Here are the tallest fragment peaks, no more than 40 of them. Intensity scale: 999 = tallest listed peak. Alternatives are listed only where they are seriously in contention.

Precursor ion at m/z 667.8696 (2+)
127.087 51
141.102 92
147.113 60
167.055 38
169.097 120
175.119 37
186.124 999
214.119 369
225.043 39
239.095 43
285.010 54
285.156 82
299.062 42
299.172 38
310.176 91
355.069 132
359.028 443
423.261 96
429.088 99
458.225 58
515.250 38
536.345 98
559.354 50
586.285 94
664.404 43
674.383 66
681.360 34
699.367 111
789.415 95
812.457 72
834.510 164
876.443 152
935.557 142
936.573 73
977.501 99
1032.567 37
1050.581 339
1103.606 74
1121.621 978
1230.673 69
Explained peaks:
y1 147.11
a2 186.12
b2 214.12
b3 285.16
int(GLQ) 299.17
y2 310.18
y3 423.26
y4 536.35
y5 664.40
y7 834.51
y8 935.56
y9-H2O 1032.57
y9 1050.58
y10-H2O 1103.61
y10 1121.62
Top candidate: NVADTGLQILYK, 0.99
Modified residues: none
Molecular formula: C60H99N15O19
Calculated monoisotopic mass: 1333.7242 Da
Intensity explained: 62%
Bonds covered: 9 of 11
Organism: Trichoplusia ni
Observed mass: 1333.725 Da

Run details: The study's record names Spodoptera frugiperda and Trichoplusia ni. Conditions of this sample: strain: High Five; material: cells; extract: tryptic peptides, high pH reversed-phase prefractionated; method: MaxQuant Andromeda peak list, HCD FTMS. Digestion enzyme: trypsin. Note that fragments of known charge are reported as if singly charged.